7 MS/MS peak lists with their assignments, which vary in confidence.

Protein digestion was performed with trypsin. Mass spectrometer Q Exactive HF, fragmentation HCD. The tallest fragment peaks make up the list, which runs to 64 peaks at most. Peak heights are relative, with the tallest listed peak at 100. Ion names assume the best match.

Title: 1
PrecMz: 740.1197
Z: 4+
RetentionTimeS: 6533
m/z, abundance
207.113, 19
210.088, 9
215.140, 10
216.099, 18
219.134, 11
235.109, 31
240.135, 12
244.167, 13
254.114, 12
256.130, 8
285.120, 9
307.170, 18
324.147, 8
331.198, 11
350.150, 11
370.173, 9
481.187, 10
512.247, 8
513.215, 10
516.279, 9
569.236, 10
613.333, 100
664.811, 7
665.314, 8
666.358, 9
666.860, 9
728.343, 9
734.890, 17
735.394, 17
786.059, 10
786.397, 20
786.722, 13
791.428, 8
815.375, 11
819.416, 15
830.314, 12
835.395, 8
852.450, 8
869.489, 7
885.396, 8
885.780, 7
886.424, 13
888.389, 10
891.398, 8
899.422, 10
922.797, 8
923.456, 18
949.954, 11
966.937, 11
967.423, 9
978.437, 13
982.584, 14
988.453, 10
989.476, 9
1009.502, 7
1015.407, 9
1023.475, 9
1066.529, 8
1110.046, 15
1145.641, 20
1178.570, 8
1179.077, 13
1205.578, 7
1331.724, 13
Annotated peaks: 244.167 (y2); 331.198 (y3); 516.279 (y5); 613.333 (y6); 307.170 (y6++); 869.489 (y8); 982.584 (y9); 1145.641 (y10); 1331.724 (y11); 666.358 (y11++); 734.890 (y12++); 791.428 (y13++); 1066.529 (y18++); 1110.046 (y19++); 1178.570 (y20++); 786.059 (y20+++); 885.780 (y23+++); 988.453 (b17++); 852.450 (y8-NH3); 285.120 (b3-H2O); 370.173 (PGQS internal); 666.860 (y11++ 13C); 735.394 (y12++ 13C); 786.397 (y20+++ 13C); 1179.077 (y20++ 13C)
Best candidate: SSQSLVHSN[Deamidated]GNTYLHWYLQKPGQSPK 60%; or SSQSLVHSNGN[Deamidated]TYLHWYLQKPGQSPK 35%
The doubt is over which residue is modified.
Observed mass: 2956.450 Da

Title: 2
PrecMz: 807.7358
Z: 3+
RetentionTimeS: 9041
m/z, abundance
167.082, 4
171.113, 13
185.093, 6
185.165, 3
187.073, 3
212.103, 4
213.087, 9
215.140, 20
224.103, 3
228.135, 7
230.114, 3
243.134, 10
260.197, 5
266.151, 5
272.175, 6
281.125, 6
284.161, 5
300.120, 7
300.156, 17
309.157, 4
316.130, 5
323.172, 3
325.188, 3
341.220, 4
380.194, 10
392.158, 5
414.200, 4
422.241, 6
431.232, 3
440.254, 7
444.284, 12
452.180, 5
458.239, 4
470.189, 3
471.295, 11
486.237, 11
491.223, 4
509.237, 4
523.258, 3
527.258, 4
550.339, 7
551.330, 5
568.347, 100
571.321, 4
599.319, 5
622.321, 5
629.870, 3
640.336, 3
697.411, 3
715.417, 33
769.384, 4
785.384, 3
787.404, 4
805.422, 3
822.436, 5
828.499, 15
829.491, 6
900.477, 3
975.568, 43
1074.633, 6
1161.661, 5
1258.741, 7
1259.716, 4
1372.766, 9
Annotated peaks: 260.197 (y2); 444.284 (y4); 171.113 (b2); 300.156 (b3); 486.237 (b4); 599.319 (b5); 785.384 (b7); 458.239 (a4)
Best candidate: GLEWIGEINPDSSTINYSPSLK as its M+1 isotope 50%; or GLEWIGEINPDSSTIN[Deamidated]YSPSLK 10%; or GLEWIGEIN[Deamidated]PDSSTINYSPSLK 10%; or something unlisted 30%
Deamidation and a 13C precursor both add about 1 Da.
Observed mass: 2420.186 Da (M+1 peak)

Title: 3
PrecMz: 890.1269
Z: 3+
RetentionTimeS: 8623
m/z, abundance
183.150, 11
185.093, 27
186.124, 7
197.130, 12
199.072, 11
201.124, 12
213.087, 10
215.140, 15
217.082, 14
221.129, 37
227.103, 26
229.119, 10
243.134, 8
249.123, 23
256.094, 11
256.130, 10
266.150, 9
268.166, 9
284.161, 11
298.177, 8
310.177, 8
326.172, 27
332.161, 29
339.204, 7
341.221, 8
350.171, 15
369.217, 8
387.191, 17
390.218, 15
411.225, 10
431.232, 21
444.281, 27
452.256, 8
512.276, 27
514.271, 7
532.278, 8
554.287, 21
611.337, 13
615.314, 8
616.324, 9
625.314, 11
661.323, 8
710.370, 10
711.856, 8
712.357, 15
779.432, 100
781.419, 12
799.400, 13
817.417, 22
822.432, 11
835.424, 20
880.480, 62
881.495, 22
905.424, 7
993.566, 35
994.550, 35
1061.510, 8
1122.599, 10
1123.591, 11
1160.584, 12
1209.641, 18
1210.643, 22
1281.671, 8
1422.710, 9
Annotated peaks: 310.177 (y2); 411.225 (y3); 512.276 (y4); 611.337 (y5); 779.432 (y7); 390.218 (y7++); 880.480 (y8); 993.566 (y9); 1122.599 (y10); 1209.641 (y11); 1210.643 (y22++); 249.123 (b2); 350.171 (b3); 835.424 (b7); 1061.510 (b9); 1160.584 (b10); 332.161 (b3-H2O); 431.232 (b4-H2O); 532.278 (b5-H2O); 661.323 (b6-H2O); 817.417 (b7-H2O); 221.129 (a2); 197.130 (LT-H2O internal); 199.072 (SE-H2O internal); 201.124 (TV internal); 215.140 (LT internal); 217.082 (SE internal); 227.103 (PE internal); 229.119 (EV internal); 243.134 (EL internal); 268.166 (PAV internal); 326.172 (PEV internal); 369.217 (TPAV internal); 387.191 (TEK[Formyl] internal); 554.287 (PEVID internal)
Best candidate: TFTVTEK[Formyl]PEVIDASELTPAVTTYK 90%
Modified residues: formylation on K7
Monoisotopic mass: 2667.3531 Da
Precursor mass error: +2.2 ppm
Observed mass: 2667.359 Da

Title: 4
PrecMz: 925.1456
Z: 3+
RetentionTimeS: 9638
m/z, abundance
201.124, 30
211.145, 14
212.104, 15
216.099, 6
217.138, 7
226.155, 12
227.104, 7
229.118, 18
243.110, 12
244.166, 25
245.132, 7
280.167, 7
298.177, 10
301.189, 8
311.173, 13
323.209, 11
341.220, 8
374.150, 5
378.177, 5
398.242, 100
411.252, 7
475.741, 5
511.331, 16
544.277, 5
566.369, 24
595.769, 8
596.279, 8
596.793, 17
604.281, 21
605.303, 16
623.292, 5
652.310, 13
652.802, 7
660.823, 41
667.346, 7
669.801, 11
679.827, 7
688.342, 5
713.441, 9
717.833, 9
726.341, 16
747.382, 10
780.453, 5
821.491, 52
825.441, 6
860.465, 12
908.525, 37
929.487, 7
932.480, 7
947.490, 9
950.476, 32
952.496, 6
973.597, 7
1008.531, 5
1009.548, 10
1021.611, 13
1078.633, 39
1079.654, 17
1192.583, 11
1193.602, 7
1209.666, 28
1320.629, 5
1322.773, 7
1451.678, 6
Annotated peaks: 244.166 (y2); 301.189 (y3); 398.242 (y4); 511.331 (y5); 821.491 (y8); 411.252 (y8++); 908.525 (y9); 1021.611 (y10); 1078.633 (y11); 1209.666 (y12); 1322.773 (y13); 211.145 (b2); 747.382 (b7); 860.465 (b8); 947.490 (b9); 1192.583 (b11); 596.793 (b11++); 1320.629 (b12); 660.823 (b12++); 1451.678 (b13); 726.341 (b13++); 226.155 (y2-H2O); 929.487 (b9-H2O); 652.310 (b12-NH3++); 717.833 (b13-NH3++); 201.124 (LS internal); 212.104 (PN internal); 217.138 (ML-CO internal); 243.110 (NQ internal); 245.132 (ML internal); 280.167 (LSP-H2O internal); 298.177 (LSP internal); 311.173 (PNV internal); 374.150 (MNQ internal)
Best candidate: IPVHQN[Deamidated]GLSMNQMLMGLSPNVLPGPK 85%; or IPVHQ[Deamidated]NGLSMNQMLMGLSPNVLPGPK 15%
The doubt is over which residue is modified.
Modified residues: deamidation on N6
Monoisotopic mass: 2772.4125 Da
Precursor mass error: +0.9 ppm
Observed mass: 2772.415 Da

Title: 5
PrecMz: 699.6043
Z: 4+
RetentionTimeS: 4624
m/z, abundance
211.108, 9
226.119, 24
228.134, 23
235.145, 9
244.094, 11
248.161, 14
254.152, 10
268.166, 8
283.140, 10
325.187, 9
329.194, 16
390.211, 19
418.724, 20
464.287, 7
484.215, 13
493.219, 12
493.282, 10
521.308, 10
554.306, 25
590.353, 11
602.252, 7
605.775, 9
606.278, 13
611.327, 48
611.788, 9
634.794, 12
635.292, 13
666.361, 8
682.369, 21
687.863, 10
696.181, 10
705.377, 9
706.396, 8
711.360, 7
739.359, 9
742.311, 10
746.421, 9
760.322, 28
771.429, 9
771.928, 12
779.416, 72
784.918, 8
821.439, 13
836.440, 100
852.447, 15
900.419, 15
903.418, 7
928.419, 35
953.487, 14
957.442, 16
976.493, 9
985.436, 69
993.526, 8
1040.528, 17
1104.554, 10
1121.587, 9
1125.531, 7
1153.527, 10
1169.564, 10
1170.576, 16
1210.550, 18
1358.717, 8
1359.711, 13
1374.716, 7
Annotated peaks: 329.194 (y3); 554.306 (y5); 611.327 (y6); 682.369 (y7); 779.416 (y8); 390.211 (y8++); 836.440 (y9); 418.724 (y9++); 602.252 (b6); 760.322 (b8); 928.419 (b10); 985.436 (b11); 493.219 (b11++); 1153.527 (b13); 1210.550 (b14); 605.775 (b14++); 784.918 (y17-NH3++); 742.311 (b8-H2O); 484.215 (b11-H2O++); 900.419 (a10); 957.442 (a11); 1125.531 (a13); 226.119 (PQ internal); 228.134 (VGA internal); 254.152 (VGP internal); 283.140 (GPQ internal); 325.187 (PVGA internal)
Best candidate: SGDRGETGPAGPAGP[Oxidation]VGPVGARGPAGPQGPR 20%; or SGDRGETGPAGPAGPVGP[Oxidation]VGARGPAGPQGPR 20%; or something unlisted 60%
The doubt is over which residue is modified.
Observed mass: 2794.388 Da

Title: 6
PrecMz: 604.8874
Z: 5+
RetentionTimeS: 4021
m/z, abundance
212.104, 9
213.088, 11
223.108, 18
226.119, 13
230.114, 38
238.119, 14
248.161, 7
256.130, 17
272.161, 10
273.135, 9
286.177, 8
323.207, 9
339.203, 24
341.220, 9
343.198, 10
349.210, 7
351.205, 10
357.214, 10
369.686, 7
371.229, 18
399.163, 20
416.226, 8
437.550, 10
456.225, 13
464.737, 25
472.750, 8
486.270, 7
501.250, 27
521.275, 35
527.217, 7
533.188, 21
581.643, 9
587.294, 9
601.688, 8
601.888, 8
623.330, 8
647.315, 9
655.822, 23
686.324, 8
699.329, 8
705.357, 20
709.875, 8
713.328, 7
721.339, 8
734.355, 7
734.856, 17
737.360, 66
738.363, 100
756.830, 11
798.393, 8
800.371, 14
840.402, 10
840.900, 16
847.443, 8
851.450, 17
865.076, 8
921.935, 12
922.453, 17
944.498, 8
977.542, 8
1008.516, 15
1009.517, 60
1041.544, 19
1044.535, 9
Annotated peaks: 248.161 (y2); 349.210 (y3); 486.270 (y4); 623.330 (y5); 737.360 (y6); 1044.535 (y9); 587.294 (y10++); 655.822 (y11++); 437.550 (y11+++); 705.357 (y12++); 798.393 (y14++); 921.935 (y16++); 464.737 (b7++); 713.328 (b11++); 756.830 (b12++); 647.315 (y11-NH3++); 226.119 (b2-NH3); 456.225 (b7-NH3++); 286.177 (SVV internal)
Best candidate: KNWVERN[Deamidated]SYSC[Carbamidomethyl]SVVHEGLHNHHTTK 75%; or KN[Deamidated]WVERNSYSC[Carbamidomethyl]SVVHEGLHNHHTTK 20%
The doubt is over which residue is modified.
Observed mass: 3019.401 Da

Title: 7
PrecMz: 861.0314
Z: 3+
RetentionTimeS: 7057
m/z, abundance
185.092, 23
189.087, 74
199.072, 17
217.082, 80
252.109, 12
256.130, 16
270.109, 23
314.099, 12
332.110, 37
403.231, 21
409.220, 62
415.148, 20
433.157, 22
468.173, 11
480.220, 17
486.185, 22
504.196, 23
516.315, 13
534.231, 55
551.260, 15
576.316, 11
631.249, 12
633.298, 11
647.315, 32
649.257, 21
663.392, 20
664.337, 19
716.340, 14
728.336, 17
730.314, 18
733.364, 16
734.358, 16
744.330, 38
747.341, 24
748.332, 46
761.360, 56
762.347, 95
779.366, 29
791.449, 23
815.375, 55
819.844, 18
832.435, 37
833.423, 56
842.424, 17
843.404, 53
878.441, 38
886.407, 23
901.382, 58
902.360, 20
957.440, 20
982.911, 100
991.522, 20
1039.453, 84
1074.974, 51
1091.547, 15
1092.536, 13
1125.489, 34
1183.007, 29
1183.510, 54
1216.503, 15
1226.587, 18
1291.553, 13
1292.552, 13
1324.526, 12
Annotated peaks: 819.844 (y13++); 901.382 (y14++); 982.911 (y15++); 1039.453 (y16++); 1074.974 (y17++); 1125.489 (y18++); 1183.007 (y19++); 217.082 (b2); 332.110 (b3); 433.157 (b4); 504.196 (b5); 199.072 (b2-H2O); 314.099 (b3-H2O); 415.148 (b4-H2O); 486.185 (b5-H2O); 189.087 (a2); 1183.510 (y19++ 13C)
Best candidate: SEDTALYYC[Carbamidomethyl]ARSPYYAMNYWG 90%
Modified residues: carbamidomethylation on C9
Monoisotopic mass: 2580.0726 Da
Precursor mass error: -0.1 ppm
Observed mass: 2580.072 Da